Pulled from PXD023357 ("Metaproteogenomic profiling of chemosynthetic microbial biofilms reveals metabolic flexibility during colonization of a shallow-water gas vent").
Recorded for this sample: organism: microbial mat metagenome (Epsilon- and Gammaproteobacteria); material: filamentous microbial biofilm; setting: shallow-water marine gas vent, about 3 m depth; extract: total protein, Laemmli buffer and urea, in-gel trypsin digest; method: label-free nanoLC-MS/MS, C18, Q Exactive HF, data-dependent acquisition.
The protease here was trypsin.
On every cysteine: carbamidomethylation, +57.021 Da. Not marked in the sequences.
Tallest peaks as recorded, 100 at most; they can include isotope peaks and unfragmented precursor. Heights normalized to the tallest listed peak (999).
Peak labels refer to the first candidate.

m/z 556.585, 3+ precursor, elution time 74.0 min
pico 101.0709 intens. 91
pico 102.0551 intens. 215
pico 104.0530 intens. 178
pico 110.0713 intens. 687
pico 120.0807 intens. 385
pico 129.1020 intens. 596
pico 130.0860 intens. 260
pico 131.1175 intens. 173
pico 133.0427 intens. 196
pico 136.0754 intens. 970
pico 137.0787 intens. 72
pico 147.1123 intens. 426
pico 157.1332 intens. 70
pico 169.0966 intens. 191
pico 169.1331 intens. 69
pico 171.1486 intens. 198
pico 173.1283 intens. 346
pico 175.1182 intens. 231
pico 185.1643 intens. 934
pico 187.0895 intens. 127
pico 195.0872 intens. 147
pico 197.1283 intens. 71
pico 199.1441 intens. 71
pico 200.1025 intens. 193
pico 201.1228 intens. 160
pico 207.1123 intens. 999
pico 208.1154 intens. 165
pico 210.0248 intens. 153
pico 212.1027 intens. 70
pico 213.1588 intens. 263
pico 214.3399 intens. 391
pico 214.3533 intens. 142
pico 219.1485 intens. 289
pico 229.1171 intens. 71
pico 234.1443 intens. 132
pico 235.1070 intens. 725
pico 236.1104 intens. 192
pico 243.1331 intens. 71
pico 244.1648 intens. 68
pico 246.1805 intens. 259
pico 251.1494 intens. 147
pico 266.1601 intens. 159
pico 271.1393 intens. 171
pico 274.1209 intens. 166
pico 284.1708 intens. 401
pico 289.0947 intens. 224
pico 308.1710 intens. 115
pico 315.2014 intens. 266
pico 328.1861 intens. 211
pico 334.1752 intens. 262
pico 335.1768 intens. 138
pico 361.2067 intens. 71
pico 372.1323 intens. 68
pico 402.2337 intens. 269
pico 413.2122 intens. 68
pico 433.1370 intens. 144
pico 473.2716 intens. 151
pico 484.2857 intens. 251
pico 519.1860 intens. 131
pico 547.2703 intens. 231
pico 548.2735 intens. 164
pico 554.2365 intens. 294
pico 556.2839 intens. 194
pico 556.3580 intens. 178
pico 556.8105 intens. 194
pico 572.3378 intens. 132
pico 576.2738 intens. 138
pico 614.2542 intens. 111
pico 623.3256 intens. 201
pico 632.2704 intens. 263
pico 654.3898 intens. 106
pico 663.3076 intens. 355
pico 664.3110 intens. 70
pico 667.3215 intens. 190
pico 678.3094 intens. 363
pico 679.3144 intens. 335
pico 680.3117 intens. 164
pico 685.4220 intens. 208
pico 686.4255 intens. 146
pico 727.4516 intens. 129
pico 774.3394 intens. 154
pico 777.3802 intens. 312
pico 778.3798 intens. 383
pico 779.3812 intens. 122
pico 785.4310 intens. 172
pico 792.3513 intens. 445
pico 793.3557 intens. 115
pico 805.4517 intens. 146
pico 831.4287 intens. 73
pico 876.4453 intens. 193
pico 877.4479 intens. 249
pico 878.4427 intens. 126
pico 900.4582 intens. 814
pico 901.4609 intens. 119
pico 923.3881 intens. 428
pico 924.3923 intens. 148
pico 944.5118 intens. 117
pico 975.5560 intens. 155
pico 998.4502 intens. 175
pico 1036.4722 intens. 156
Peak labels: 147.11 (y1), 284.17 (y2), 413.21 (y3), 207.11 (y3++), 576.27 (y4), 663.31 (y5), 792.35 (y6), 923.39 (y7), 1036.47 (y8), 274.12 (b2), 632.27 (b5), 129.10 (y1-H2O), 130.09 (y1-NH3), 266.16 (y2-H2O), 774.34 (y6-H2O), 614.25 (b5-H2O), 519.19 (internal CQTE), 101.07 (Q immonium), 102.06 (E immonium), 104.05 (M immonium), 110.07 (H immonium), 133.04 (C(cam) immonium), 136.08 (Y immonium), 137.08 (Y immonium isotope), 664.31 (y5 isotope), 793.36 (y6 isotope), 924.39 (y7 isotope)
Proposed peptides:
1. ICQTEIMESYEHK (99%)
Modifications: only the fixed ones; Theoretical neutral mass: 1666.7331 Da; Bond coverage: 9 of 12; Observed mass: 1666.733 Da
Probably co-isolated: AYVVMGEDVK (2+), giving 235.11 (b2), 246.18 (y2), 334.18 (b3), 361.21 (y3), 547.27 (y5), 678.31 (y6), 777.38 (y7), 876.45 (y8)